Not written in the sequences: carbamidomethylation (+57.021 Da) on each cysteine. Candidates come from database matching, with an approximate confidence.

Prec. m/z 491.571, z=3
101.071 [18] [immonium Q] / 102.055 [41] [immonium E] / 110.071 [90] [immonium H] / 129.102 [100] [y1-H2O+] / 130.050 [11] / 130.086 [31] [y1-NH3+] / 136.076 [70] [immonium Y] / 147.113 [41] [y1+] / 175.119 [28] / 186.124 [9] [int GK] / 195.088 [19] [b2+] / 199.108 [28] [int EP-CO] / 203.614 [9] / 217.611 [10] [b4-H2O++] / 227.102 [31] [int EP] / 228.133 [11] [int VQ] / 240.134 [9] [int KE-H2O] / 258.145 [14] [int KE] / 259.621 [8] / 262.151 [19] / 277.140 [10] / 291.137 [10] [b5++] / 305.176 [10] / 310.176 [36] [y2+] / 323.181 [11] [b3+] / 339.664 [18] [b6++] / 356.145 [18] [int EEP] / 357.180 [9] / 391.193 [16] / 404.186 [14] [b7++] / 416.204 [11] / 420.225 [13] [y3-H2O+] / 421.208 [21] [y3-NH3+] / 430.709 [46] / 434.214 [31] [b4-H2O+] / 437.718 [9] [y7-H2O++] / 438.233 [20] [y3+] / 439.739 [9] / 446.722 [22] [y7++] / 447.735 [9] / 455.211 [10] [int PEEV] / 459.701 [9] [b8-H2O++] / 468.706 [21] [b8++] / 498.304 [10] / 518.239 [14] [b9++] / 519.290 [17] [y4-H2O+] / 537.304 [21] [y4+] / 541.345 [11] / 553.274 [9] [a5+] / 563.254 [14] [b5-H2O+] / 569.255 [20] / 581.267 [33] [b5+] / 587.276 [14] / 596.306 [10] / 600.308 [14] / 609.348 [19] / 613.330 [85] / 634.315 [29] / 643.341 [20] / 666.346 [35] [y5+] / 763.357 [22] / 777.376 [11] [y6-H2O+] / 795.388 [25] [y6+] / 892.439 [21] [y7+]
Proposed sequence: HGKEEPEEVQYK
Est. probability: 99%
Could also be: -
PTMs: none; Chemical formula: C64H97N17O23; Calculated mass: 1471.6943 Da; Explained intensity: 69%; From protein: Focadhesin (FOCAD, Q5VW36); Order not shown by the fragments: H1-G2

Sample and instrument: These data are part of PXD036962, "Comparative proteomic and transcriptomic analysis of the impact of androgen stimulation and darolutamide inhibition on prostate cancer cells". Sample from Homo sapiens. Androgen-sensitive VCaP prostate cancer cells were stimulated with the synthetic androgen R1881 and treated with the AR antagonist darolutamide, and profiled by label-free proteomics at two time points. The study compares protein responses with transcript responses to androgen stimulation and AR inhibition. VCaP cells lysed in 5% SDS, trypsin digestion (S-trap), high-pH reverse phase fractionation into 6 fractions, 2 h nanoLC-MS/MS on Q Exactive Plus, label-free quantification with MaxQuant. Sample details: strain: VCaP; material: prostate cancer cell line. Proteins were subjected to digestion with trypsin. Spectra were recorded on Q Exactive Plus using HCD fragmentation.